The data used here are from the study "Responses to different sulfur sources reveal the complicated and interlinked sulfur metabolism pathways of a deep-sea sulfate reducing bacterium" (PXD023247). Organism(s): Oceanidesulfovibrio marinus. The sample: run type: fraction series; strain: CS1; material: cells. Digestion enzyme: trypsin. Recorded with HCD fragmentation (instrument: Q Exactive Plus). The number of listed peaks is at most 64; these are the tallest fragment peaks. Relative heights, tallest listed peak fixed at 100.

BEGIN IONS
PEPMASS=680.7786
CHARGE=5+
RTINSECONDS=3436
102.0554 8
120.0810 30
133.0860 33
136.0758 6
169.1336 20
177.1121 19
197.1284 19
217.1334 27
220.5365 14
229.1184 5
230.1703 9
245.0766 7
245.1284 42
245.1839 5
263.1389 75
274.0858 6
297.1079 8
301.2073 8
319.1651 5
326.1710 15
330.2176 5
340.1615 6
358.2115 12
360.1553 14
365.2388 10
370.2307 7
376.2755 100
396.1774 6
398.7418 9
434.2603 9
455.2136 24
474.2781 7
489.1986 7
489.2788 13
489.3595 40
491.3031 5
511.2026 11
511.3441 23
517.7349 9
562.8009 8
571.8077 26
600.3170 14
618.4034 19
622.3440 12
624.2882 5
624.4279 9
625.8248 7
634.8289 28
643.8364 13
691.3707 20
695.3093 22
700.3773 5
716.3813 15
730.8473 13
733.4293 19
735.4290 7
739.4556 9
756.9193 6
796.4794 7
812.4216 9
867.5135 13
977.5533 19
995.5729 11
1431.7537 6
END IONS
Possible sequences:
1. (tmt)-APILDGAQM(ox)GSLLVPFIPVEEPFDEIK(tmt), 99%
Mods: a TMT 6/10/11-plex tag on the N-terminus, oxidation on M9 and a TMT 6/10/11-plex tag on K27 | Error: +3.3 ppm | Share of listed intensity explained: 44% | From protein: Dissimilatory-type sulfite reductase subunit alpha (dsrA, A0A6P1ZMT0) | Residues: 333-359 | Taxon: Oceanidesulfovibrio marinus | Neutral mass: 3398.857 Da | Order taken from the database: P2-I3, M9-I17, P18-E21, P22-F23
Fragment assignments:
102.06	imm E
120.08	imm F
230.17	intact tag
245.18	y2++
301.21	b1
326.17	int. PVE
358.21	y4-H2O++
360.16	int. PFD
376.28	y1
455.21	int. PVEE
489.20	int. EPFD
489.28	y6++
489.36	y2
511.34	b3
618.40	y3
624.43	b4
716.38	y10++
733.43	y4
739.46	b5
796.48	b6
867.51	b7
977.55	y6
995.57	b8
1431.75	y10